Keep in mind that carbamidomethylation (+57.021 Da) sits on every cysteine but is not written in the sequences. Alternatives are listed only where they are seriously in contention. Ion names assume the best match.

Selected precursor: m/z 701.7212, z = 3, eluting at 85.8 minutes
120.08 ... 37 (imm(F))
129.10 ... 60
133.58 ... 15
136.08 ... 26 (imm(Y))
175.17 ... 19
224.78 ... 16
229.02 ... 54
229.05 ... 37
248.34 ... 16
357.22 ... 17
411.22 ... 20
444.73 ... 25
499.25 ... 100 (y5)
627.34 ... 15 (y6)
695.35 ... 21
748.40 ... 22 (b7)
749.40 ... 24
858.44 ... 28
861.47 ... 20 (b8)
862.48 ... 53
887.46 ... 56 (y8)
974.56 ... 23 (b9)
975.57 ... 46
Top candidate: KVNTFSALLLEPYKPPSAQ
Confidence: very likely, 90%
Next best: none
Modifications: none | Formula: C98H155N23O28 | Monoisotopic mass: 2102.1412 Da | Cleavages seen: 6 of 18 | Protein match: ATPase GET3 (GET3, O43681) | Protein positions: 330-348 | Observed mass: 2102.142 Da

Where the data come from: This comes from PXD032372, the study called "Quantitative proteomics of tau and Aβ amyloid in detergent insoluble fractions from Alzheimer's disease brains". Sample origin: Homo sapiens. Recorded for this sample: material: frontal cortex; clinical group: Alzheimer's disease. Protease: Lys-N. Which instrument and fragmentation? Orbitrap Eclipse and HCD.